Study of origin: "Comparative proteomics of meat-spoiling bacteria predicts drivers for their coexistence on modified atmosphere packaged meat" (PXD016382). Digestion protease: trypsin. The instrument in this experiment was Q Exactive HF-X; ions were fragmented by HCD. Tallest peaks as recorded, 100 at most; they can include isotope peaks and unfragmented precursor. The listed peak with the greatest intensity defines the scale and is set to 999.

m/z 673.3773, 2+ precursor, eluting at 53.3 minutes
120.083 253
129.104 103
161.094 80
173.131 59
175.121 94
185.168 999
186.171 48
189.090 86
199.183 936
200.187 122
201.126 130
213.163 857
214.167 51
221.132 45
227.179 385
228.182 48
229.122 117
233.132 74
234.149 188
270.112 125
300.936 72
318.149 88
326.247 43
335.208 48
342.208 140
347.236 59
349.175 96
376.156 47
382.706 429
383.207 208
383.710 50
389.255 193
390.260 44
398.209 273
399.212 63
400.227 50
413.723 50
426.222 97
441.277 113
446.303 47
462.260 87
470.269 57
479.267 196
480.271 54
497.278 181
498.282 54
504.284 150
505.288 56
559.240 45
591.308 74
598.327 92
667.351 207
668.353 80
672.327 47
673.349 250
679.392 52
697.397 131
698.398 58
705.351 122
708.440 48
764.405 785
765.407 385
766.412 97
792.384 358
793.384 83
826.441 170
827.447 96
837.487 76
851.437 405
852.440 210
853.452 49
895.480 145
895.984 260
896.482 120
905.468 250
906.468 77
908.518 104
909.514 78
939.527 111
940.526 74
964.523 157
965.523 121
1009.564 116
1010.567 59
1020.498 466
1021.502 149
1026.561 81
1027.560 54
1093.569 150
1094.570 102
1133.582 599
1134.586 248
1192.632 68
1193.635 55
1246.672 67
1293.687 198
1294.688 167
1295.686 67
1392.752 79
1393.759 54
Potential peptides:
1. VLLDLSNELDSK (near certain, 99%)
Modified residues: none
Formula: C58H100N14O22
Calculated monoisotopic mass: 1344.7137 Da
Error: +19.6 ppm
Share of listed intensity explained: 33%
Cleavages seen: 10 of 11
Source protein: Glucose-6-phosphate 1-dehydrogenase (zwf, A0A1D2LZM3)
Observed mass: 1344.740 Da
Assigned peaks:
mz,ion
129.104,y1-H2O
185.168,a2
186.171,a2 iso1
213.163,b2
214.167,b2 iso1
234.149,y2
326.247,b3
342.208,int. LLD
349.175,y3
441.277,b4
462.260,y4
591.308,y5
705.351,y6
792.384,y7
793.384,y7 iso1
905.468,y8
906.468,y8 iso1
1020.498,y9
1021.502,y9 iso1
1133.582,y10
1134.586,y10 iso1
1246.672,y11